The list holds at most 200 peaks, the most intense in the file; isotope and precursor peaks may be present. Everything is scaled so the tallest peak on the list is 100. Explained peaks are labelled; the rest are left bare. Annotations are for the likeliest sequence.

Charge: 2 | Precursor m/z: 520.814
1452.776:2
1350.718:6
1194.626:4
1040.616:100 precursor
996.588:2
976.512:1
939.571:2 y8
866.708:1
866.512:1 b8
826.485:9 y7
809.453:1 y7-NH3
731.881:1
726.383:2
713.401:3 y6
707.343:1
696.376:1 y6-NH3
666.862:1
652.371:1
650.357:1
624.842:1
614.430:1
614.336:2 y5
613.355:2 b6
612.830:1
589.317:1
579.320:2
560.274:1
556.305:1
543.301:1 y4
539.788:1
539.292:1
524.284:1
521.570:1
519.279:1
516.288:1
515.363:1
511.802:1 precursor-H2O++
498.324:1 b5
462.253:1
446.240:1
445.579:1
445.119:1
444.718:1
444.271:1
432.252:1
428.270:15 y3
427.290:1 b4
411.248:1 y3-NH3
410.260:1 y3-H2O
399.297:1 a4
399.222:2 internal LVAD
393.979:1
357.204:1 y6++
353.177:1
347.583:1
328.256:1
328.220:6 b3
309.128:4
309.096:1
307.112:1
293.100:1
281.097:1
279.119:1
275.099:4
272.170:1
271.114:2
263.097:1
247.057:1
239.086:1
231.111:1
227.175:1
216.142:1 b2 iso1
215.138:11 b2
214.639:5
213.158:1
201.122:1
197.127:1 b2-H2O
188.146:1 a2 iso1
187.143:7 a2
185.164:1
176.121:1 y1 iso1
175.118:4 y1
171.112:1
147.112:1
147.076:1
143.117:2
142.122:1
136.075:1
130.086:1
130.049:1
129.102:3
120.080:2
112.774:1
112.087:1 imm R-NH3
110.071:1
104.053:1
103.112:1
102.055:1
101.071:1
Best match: TLLVADPRR (confidence 98%)
Mods: none | Formula: C45H81N15O13 | Theoretical neutral mass: 1039.6138 Da | Matched intensity: 71% | Bonds covered: 7 of 8 | Residues the ladder does not order: P7-R8

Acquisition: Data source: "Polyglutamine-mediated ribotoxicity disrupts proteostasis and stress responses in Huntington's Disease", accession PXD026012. The study covers Homo sapiens and Mus musculus. Polysome or detergent-resistant aggregate proteins precipitated with methanol-chloroform, reduced, alkylated and trypsin digested in urea. Peptides were separated by nanoLC on a C18 EASY-Spray column and analysed by data-dependent MS/MS on a Q Exactive Plus or Orbitrap Elite. Sample details: method: HCD, Orbitrap MS/MS peak list (MaxQuant). Proteins were digested with trypsin. Where isotope peaks gave a fragment's charge, it was converted to its singly charged m/z.